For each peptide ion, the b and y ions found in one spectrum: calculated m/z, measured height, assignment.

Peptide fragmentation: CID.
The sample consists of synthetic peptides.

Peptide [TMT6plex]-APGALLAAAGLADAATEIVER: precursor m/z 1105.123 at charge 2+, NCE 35
403.230 30 y3
455.282 60 b3
516.314 120 y4
526.319 220 b4
594.317 80 y11^2
639.403 380 b5
645.357 40 y5
746.404 80 y6
752.487 420 b6
817.441 110 y7
823.524 420 b7
888.479 999 y8
894.561 420 b8
906.497 30 y19^2
955.023 280 y20^2
965.598 400 b9
1003.505 230 y9
1022.620 190 b10
1074.543 410 y10
1135.704 180 b11
1187.627 140 y11
1206.741 110 b12
1244.648 669 y12
1315.685 559 y13
1321.768 519 b13
1386.722 579 y14
1392.805 60 b14
1457.759 549 y15
1463.842 70 b15
1564.890 20 b16
1570.844 330 y16
1683.928 130 y17
1693.932 60 b17
1754.965 40 y18
1807.016 30 b18
1811.986 30 y19
1906.085 20 b19
1909.039 699 y20

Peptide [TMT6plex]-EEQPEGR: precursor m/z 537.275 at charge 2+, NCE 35
175.119 669 y1
232.140 350 y2
358.172 10 y6^2
359.213 110 b1
458.236 90 y4
488.255 260 b2
586.294 140 y5
616.314 360 b3
713.367 50 b4
715.337 110 y6
842.409 629 b5
899.431 999 b6

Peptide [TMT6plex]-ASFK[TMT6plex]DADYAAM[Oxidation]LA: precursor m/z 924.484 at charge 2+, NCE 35
350.174 10 y3
539.818 20 b6^2
597.332 310 b7^2
655.312 20 y6
678.864 90 b8^2
714.382 250 b9^2
749.901 509 b10^2
823.418 749 b11^2
879.960 490 b12^2
892.566 999 b4
1007.593 150 b5
1078.630 20 b6
1193.657 130 b7
1356.720 30 b8
1427.757 40 b9
1498.794 30 b10
1547.761 10 y12

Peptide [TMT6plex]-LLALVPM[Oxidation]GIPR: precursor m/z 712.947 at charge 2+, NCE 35
272.172 60 y2
343.254 639 b1
385.256 20 y3
442.277 90 y4
456.338 569 b2
527.375 759 b3
640.460 859 b4
686.365 659 y6
739.528 999 b5
785.434 370 y7
898.518 380 y8
969.555 460 y9
983.616 30 b7
1040.638 40 b8
1082.639 569 y10
1153.722 150 b9
1250.774 40 b10

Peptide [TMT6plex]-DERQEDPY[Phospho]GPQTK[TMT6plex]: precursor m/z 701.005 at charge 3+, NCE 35
345.197 50 b1
376.276 20 y1
444.225 50 b5^2
474.240 20 b2
477.323 10 y2
501.738 999 b6^2
550.265 80 b7^2
607.786 10 y8^2
630.341 30 b3
671.779 30 b8^2
672.308 20 y9^2
759.456 30 y5
878.909 20 y12^2
1002.486 70 y6
1099.539 250 y7

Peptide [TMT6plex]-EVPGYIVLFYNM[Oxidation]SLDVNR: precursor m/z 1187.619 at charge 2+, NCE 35
359.213 400 b1
388.230 400 y3
458.281 999 b2
775.419 400 b5
888.503 599 b6
987.571 599 b7
1100.655 799 b8
1127.515 400 y9
1247.724 400 b9
1274.583 400 y10
1387.667 200 y11
1486.736 400 y12
1599.820 200 y13
1916.958 999 y16

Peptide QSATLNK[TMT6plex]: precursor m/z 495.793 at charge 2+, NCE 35
216.098 114 b2
287.135 104 b3
352.729 177 y4^2
376.276 624 y1
388.183 187 b4
431.763 62 y6^2
490.319 999 y2
501.267 21 b5
603.403 437 y3
615.310 83 b6
704.450 250 y4
775.488 146 y5
862.520 21 y6

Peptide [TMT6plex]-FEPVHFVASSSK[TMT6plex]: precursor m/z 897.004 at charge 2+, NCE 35
376.276 480 y1
377.239 400 b1
463.308 220 y2
477.777 210 y7^2
493.768 90 b6^2
506.281 699 b2
546.306 70 y8^2
550.340 60 y3
603.334 130 b3
622.337 20 b9^2
637.372 360 y4
665.853 30 b10^2
702.402 300 b4
708.409 410 y5
709.369 160 b11^2
807.477 999 y6
839.461 579 b5
954.546 500 y7
986.530 370 b6
1085.598 190 b7
1091.605 519 y8
1156.635 130 b8
1190.673 50 y9
1243.667 30 b9
1287.726 909 y10
1330.699 170 b10
1416.768 210 y11
1417.731 150 b11

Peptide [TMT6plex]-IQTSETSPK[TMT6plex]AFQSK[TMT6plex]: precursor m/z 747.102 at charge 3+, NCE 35
343.254 197 b1
376.276 131 y1
463.308 158 y2
471.313 184 b2
572.361 118 b3
583.869 26 y6^2
591.366 223 y3
632.395 868 y7^2
659.393 118 b4
675.911 276 y8^2
715.916 670 b9^2
726.435 999 y9^2
738.435 289 y4
751.435 53 b10^2
788.435 302 b5
790.956 105 y10^2
809.472 289 y5
824.969 342 b11^2
834.472 394 y11^2
884.996 579 y12^2
888.998 145 b12^2
889.483 329 b6
932.514 184 b13^2
949.025 894 y13^2
976.515 237 b7
1166.730 13 y6
1263.782 92 y7
1350.815 13 y8
1451.862 13 y9

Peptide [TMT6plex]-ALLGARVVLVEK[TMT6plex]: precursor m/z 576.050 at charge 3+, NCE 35
188.642 40 y1^2
253.163 20 y2^2
301.207 250 b1
302.697 50 y3^2
359.239 20 y4^2
376.276 999 y1
406.271 609 b6^2
408.773 20 y5^2
414.291 390 b2
455.805 190 b7^2
458.307 40 y6^2
505.318 769 y2
527.375 300 b3
536.358 50 y7^2
561.882 699 b9^2
571.877 30 y8^2
584.397 150 b4
600.387 180 y9^2
604.387 579 y3
611.416 260 b10^2
655.434 120 b5
656.929 340 y10^2
675.937 669 b11^2
713.471 529 y11^2
717.471 500 y4
811.535 20 b6
816.539 270 y5
910.604 20 b7
915.608 250 y6
1009.672 40 b8
1122.756 40 b9
1221.824 40 b10
1350.867 30 b11